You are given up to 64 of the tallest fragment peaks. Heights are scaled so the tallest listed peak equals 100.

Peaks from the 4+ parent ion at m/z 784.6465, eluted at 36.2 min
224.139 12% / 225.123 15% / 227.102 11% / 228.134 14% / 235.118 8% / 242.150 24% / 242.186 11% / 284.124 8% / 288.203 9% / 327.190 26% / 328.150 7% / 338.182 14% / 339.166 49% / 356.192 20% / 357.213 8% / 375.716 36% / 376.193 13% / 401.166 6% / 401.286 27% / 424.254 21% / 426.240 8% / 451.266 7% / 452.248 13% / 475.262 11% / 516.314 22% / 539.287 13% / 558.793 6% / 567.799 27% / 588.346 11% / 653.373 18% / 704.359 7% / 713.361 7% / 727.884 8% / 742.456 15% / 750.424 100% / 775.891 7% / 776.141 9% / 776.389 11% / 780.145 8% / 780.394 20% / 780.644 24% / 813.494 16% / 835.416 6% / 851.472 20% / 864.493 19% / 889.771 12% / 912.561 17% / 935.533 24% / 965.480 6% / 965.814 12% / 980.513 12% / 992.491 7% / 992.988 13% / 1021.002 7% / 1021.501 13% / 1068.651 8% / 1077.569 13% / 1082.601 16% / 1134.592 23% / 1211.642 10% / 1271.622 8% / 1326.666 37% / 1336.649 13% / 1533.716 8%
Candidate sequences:
* QLNIFDGDKVERGDVISDGPETPHDILR (fairly confident, 90%)
Modified residues: none; Formula: C135H215N39O47; Calculated monoisotopic mass: 3134.5633 Da; Explained intensity: 71%; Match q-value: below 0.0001; From protein: DNA-directed RNA polymerase subunit beta' (rpoC, B6ENR2); Protein positions: 1195-1222; Taxon: Aliivibrio salmonicida; Observed mass: 3134.557 Da
Fragment ions:
288.203: y2
401.286: y3
516.314: y4
653.373: y5
327.190: y5 2+
750.424: y6
375.716: y6 2+
851.472: y7
426.240: y7 2+
980.513: y8
1077.569: y9
539.287: y9 2+
1134.592: y10
567.799: y10 2+
1336.649: y12
889.771: y24 3+
965.480: y26 3+
242.150: b2
356.192: b3
558.793: y10-H2O 2+
224.139: b2-H2O
225.123: b2-NH3
338.182: b3-H2O
339.166: b3-NH3
451.266: b4-H2O
452.248: b4-NH3
713.361: b6-H2O
835.416: b15-NH3 2+
992.491: b18-H2O 2+
992.988: b18-NH3 2+
1021.002: b19-H2O 2+
1021.501: b19-NH3 2+
780.145: precursor-H2O 4+
780.394: precursor-NH3 4+
227.102: int. PE
228.134: int. LN
235.118: int. PH
284.124: int. GPE
328.150: int. PET
357.213: int. KVE
780.644: precursor-NH3 4+ M+1
965.814: y26 3+ M+1

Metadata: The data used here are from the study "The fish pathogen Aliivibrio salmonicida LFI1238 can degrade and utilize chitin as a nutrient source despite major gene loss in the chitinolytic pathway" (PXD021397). In terms of species, the sample is from Aliivibrio salmonicida LFI1238. The sample: strain: LFI1238; medium: minimal medium with 1% beta-chitin as sole carbon source; time: mid-exponential phase. The enzyme used for digestion was trypsin. Note that the data were acquired on Q Exactive with HCD fragmentation.